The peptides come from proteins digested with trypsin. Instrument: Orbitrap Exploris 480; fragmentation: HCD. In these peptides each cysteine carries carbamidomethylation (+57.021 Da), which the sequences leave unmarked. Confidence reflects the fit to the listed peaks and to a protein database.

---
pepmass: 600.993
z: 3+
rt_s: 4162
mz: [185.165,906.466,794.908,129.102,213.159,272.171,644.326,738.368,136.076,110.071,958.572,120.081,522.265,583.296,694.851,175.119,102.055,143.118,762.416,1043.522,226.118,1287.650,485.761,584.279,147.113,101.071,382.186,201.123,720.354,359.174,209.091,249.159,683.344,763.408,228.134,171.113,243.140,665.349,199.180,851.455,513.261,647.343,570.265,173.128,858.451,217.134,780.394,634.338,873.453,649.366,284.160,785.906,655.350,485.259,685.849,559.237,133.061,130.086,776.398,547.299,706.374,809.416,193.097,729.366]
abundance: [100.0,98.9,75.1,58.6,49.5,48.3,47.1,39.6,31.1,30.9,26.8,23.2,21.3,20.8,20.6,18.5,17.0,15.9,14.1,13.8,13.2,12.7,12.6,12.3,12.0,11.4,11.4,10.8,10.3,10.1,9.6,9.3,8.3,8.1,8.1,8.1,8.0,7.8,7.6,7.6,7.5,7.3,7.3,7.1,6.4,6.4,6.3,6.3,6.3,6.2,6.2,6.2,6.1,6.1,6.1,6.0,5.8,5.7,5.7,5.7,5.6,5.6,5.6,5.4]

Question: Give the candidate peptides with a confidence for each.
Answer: {"VIISTPFHPAYVTAER": 0.90, "VLISTPFHPAYVTAER": 0.05}

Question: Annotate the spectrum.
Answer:
ion	m/z
y1	175.119
y6	738.368
y7	809.416
y8	906.466
y9	1043.522
y9^2+	522.265
y11	1287.650
y11^2+	644.326
y12^2+	694.851
y14^2+	794.908
y15^2+	851.455
b2	213.159
y9-H2O^2+	513.261
y12-H2O^2+	685.849
y13-H2O^2+	729.366
y14-H2O^2+	785.906
a2	185.165
int(IS-CO)	173.128
int(IS)	201.123
int(PFH)	382.186
imm. E	102.055
imm. H	110.071
imm. F	120.081
imm. Y	136.076

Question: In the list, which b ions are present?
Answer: b2.

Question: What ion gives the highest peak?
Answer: The peak at m/z 185.165 comes from a2, that is, the first 2 residues (VI), charge 1+, minus CO.

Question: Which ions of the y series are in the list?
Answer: y1, y6, y7, y8, y9, y11, y12, y14 and y15.